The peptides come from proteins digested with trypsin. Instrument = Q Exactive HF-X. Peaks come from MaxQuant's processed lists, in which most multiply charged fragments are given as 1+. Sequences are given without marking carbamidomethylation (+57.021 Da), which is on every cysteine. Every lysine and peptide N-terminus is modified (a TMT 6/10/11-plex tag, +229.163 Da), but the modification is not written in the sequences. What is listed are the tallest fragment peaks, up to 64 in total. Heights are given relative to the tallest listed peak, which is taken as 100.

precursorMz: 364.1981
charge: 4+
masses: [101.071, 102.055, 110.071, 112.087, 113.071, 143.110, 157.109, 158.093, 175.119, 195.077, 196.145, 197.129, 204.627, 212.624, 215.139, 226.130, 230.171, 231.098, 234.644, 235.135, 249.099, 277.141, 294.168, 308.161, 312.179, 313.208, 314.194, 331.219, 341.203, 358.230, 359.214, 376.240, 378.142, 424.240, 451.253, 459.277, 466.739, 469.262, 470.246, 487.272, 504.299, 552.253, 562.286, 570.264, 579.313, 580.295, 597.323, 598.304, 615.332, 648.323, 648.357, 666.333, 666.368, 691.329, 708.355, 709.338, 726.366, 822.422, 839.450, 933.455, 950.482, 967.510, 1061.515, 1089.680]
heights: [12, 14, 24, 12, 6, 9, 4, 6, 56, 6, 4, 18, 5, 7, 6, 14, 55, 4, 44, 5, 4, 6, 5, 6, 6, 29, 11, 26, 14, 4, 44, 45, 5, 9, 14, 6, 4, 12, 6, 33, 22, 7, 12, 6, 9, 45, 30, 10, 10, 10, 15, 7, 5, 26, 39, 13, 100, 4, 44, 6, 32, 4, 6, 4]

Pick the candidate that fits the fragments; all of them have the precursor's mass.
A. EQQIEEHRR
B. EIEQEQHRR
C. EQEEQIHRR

Candidate A.

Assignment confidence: 0.99
Ions assigned: 175.119 is y1, 331.219 is y2, 234.644 is y3²⁺, 597.323 is y4, 726.366 is y5, 839.450 is y6, 967.510 is y7, 359.214 is b1, 487.272 is b2, 615.332 is b3, 562.286 is b7²⁺, 157.109 is y1-H2O, 158.093 is y1-NH3, 313.208 is y2-H2O, 314.194 is y2-NH3, 451.253 is y3-NH3, 226.130 is y3-NH3²⁺, 579.313 is y4-H2O, 580.295 is y4-NH3, 708.355 is y5-H2O, 709.338 is y5-NH3, 822.422 is y6-NH3, 950.482 is y7-NH3, 469.262 is b2-H2O, 470.246 is b2-NH3, 598.304 is b3-NH3, 459.277 is a2, 294.168 is int. HR, 552.253 is int. EEHR, 101.071 is imm Q, 102.055 is imm E, 110.071 is imm H, 112.087 is imm R-NH3, 230.171 is intact tag